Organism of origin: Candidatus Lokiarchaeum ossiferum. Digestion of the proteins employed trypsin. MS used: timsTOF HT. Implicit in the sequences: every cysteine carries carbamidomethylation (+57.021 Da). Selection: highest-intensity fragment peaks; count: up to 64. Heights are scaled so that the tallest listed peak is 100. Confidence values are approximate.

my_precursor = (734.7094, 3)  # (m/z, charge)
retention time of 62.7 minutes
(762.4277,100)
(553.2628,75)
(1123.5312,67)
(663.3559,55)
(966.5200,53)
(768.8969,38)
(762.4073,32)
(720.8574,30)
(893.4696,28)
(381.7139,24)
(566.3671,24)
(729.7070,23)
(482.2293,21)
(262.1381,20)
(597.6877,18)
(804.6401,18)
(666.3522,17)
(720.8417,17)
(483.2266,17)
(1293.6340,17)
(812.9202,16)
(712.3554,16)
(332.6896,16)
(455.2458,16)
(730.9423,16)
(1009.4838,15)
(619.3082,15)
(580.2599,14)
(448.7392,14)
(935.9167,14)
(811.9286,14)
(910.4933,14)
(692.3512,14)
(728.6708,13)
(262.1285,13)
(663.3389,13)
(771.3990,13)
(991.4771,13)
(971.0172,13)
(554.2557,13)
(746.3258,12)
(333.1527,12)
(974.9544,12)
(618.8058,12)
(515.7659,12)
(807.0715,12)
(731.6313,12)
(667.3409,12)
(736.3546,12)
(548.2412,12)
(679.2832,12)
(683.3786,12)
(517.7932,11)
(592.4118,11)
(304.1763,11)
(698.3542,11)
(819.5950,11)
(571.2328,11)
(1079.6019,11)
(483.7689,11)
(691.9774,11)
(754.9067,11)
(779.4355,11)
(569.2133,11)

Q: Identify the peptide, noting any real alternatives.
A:
  GHINLGAVFGLDDNLLAGYDK (confidence 0.99)

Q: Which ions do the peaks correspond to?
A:
262.1381,y2 +DK
482.2293,y4 +GY
553.2628,y5 +A
666.3522,y6 +L
779.4355,y7 +L
893.4696,y8 +N
1123.5312,y10 +DD
618.8058,y11++ +L
1293.6340,y12 +G
720.8574,y13++ +F
663.3559,b7
762.4277,b8 +V
381.7139,b8++
455.2458,b9++ +F
966.5200,b10 +G
483.7689,b10++
1079.6019,b11 +L
712.3554,b14++ +DDN
768.8969,b15++ +L
762.4073,y7-NH3
991.4771,y9-NH3
619.3082,y11++ isotope

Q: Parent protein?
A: OsmC family peroxiredoxin (NEF87_001101, A0ABY6HMS8), residues 102 to 122.

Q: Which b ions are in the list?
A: b7, b8, b9, b10, b11, b14 and b15.

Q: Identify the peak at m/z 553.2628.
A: m/z 553.2628 is due to y5, that is, the last 5 residues (AGYDK), charge 1+.

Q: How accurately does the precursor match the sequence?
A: The calculated value is m/z 734.7112, and the resulting error is -2.4 ppm.